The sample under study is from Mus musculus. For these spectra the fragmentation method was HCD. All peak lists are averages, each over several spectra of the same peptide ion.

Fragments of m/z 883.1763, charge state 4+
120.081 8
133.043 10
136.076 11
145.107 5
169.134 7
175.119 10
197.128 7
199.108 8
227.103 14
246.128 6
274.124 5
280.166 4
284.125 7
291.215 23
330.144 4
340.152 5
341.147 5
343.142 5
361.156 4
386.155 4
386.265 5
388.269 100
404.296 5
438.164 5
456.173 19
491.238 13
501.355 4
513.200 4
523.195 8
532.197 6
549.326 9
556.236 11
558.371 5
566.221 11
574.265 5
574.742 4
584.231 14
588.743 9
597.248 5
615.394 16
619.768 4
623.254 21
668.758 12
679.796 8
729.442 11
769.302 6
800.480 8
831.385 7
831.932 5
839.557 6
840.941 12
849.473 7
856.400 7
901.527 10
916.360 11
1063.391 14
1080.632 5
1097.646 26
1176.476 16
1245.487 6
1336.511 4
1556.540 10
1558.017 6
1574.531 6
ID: [iTRAQ4plex]-NYS[Phospho]PTEM[Oxidation]IC[Carbamidomethyl]ISSLLPEGGDGAPVTANGGLPK[iTRAQ4plex]
Est. probability: 0.60
Alternative assignments: [iTRAQ4plex]-NY[Phospho]SPTEM[Oxidation]IC[Carbamidomethyl]ISSLLPEGGDGAPVTANGGLPK[iTRAQ4plex] [0.40]
Species: Mus musculus
Fragment annotation (best match):
120.081 8 none
133.043 10 imm. C(cam)
136.076 11 imm. Y
145.107 5 cleaved tag
169.134 7 internal-PV-CO
175.119 10 none
197.128 7 internal-PV
199.108 8 internal-PT
227.103 14 internal-PE
246.128 6 internal-IC[Carbamidomethyl]-CO
274.124 5 internal-IC[Carbamidomethyl]
280.166 4 none
284.125 7 internal-PEG
291.215 23 y1+
330.144 4 none
340.152 5 none
341.147 5 internal-PEGG
343.142 5 internal-C[Carbamidomethyl]IS-H2O
361.156 4 internal-C[Carbamidomethyl]IS
386.155 4 none
386.265 5 none
388.269 100 y2+
404.296 5 none
438.164 5 none
456.173 19 internal-PEGGD
491.238 13 b3-H3PO4+
501.355 4 y3+
513.200 4 internal-PEGGDG
523.195 8 none
532.197 6 none
549.326 9 y10++
556.236 11 none
558.371 5 y4+
566.221 11 none
574.265 5 none
574.742 4 none
584.231 14 none
588.743 9 none
597.248 5 none
615.394 16 y5+
619.768 4 none
623.254 21 none
668.758 12 none
679.796 8 none
729.442 11 y6+
769.302 6 b5-H2O+
800.480 8 y7+
831.385 7 none
831.932 5 y17-H2O++
839.557 6 none
840.941 12 y17++
849.473 7 none
856.400 7 none
901.527 10 y8+
916.360 11 b6+
1063.391 14 b7+
1080.632 5 y10-NH3+
1097.646 26 y10+
1176.476 16 b8+
1245.487 6 none
1336.511 4 b9+
1556.540 10 none
1558.017 6 none
1574.531 6 none